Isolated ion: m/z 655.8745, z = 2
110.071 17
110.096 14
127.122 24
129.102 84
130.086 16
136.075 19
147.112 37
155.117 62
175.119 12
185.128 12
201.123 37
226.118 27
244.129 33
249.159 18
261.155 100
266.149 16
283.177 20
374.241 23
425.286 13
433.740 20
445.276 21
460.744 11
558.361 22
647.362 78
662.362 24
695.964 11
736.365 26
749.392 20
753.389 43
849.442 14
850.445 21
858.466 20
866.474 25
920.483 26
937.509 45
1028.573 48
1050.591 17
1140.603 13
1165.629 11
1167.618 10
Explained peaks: 261.155 -> y(2) | 129.102 -> y(1)-H2O | 647.362 -> prec-NH3^2 | 155.117 -> b(1) | 1028.573 -> y(10) | 937.509 -> b(9) | 753.389 -> b(7) | 147.112 -> y(1) | 244.129 -> y(2)-NH3 | 736.365 -> b(7)-NH3 | 920.483 -> b(9)-NH3 | 866.474 -> b(8) | 127.122 -> a(1) | 374.241 -> y(3) | 558.361 -> y(5) | 445.276 -> y(4) | 283.177 -> b(2) | 858.466 -> y(8) | 433.740 -> b(8)^2 | 1050.591 -> b(10) | 266.149 -> b(2)-NH3 | 130.086 -> y(1)-NH3 | 849.442 -> b(8)-NH3 | 185.128 -> int. LA | 460.744 -> b(9)-NH3^2
Potential peptides:
1. [Delta:H(2)C(2)]-KQGLANDIALNK - uncertain

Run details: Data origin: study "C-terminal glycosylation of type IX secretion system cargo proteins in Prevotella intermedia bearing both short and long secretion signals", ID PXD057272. Biological source: Prevotella intermedia ATCC 25611 = DSM 20706. Experimental condition: strain: ATCC 25611; medium: brain-heart infusion and tryptic soy broth with hemin, vitamin K and cysteine; time: 24 h growth. Protein digestion was performed with trypsin. Measured on Orbitrap Fusion Lumos.